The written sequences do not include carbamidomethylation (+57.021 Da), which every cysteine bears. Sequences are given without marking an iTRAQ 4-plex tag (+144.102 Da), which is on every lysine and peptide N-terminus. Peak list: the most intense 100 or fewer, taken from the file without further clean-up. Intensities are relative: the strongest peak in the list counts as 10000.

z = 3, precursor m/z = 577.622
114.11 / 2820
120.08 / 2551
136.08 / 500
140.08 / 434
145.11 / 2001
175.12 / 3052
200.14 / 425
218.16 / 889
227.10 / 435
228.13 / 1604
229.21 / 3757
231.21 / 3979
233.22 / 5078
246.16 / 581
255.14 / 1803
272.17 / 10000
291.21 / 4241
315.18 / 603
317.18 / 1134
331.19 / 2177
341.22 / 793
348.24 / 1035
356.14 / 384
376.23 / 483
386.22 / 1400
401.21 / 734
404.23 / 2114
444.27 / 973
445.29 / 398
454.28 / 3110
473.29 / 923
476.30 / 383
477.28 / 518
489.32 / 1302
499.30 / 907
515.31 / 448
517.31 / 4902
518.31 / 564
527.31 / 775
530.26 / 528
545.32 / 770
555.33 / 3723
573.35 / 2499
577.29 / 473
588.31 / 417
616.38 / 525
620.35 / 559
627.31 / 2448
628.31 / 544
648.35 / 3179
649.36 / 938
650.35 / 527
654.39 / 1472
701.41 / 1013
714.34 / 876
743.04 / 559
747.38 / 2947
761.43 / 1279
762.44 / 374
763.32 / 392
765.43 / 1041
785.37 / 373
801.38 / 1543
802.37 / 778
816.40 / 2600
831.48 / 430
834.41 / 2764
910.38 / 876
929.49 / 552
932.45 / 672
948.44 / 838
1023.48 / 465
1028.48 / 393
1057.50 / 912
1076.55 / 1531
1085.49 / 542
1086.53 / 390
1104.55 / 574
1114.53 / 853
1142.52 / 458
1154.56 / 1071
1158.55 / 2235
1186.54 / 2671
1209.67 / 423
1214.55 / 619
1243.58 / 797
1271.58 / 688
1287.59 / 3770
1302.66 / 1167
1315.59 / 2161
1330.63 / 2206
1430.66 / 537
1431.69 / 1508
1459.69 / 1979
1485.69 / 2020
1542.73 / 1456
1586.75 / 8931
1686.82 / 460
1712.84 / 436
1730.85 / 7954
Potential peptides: none found
Neutral mass: 1729.844 Da

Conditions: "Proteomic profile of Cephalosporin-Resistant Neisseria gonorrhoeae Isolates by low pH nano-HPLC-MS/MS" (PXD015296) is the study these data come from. The sample originates from Neisseria gonorrhoeae. Sample details: material: cells; medium: GC agar; time: 20 h growth; extract: whole-cell lysate, tryptic peptides; itraq channels: reference strain ATCC 49226 (114) and three cephalosporin-resistant clinical isolates (115, 116, 117). Enzyme used for proteolysis: trypsin. Instrument = Q Exactive.